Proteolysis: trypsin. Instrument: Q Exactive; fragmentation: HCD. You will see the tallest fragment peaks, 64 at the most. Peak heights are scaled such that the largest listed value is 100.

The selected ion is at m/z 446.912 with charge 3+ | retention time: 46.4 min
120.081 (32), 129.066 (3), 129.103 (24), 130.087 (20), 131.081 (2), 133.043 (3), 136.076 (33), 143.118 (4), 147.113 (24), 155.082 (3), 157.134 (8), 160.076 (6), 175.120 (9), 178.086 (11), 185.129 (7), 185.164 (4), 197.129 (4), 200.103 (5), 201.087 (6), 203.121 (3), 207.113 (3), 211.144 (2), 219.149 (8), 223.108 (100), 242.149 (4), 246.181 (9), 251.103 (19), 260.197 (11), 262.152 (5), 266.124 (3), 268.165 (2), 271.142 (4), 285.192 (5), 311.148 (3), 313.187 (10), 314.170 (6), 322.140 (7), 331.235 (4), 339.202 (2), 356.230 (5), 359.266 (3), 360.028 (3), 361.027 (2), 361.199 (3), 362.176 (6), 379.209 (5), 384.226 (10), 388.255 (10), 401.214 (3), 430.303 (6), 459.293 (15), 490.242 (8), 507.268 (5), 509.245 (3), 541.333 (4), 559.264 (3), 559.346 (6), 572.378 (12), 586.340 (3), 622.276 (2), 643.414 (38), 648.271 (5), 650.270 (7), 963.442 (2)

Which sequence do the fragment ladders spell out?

The precursor ion at m/z 446.912 carries charge 3+, so its neutral mass is 1337.714 Da.

Stepping through the y ions from the C-terminus, beginning from water plus a proton (19.018):
y1 147.113: +128.095 = K
y2 246.181: +99.068 = V
y3 359.266: +113.085 = L/I
y4 430.303: +71.037 = A
y5 559.346: +129.043 = E
Beyond the last y ion, up to the whole peptide (MH+): 779.38 = an open gap

b fragments, read from the N-terminus, starting with one proton (1.007):
b2 242.149: +241.142 = possibly L/I + Q
b3 379.209: +137.060 = H
b4 507.268: +128.059 = Q

Across the two ladders, b 507.268 to the complement of y 559.346: 273.11 = possibly C(+57.02) + L/I, or S + W

That gives <241.142>HQ<273.11>EALVK; these steps do not settle the rest. Read L as L or I.

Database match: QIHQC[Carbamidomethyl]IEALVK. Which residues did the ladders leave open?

QI accounts for the 241.142 gap (calc. 241.143).
C[Carbamidomethyl]I accounts for the 273.11 gap (calc. 273.115).
Whole peptide: calculated 1337.713 Da, measured 1337.714.

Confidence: 99%
Labelled peaks: y(1)-H2O at 129.103, y(1)-NH3 at 130.087, imm. C(cam) at 133.043, y(1) at 147.113, b(2) at 242.149, y(2) at 246.181, y(3) at 359.266, b(3)-H2O at 361.199, b(3) at 379.209, y(4) at 430.303, b(4)-NH3 at 490.242, b(4) at 507.268, y(5)-H2O at 541.333, y(5) at 559.346, b(5)-NH3 at 650.270, b(8)-NH3 at 963.442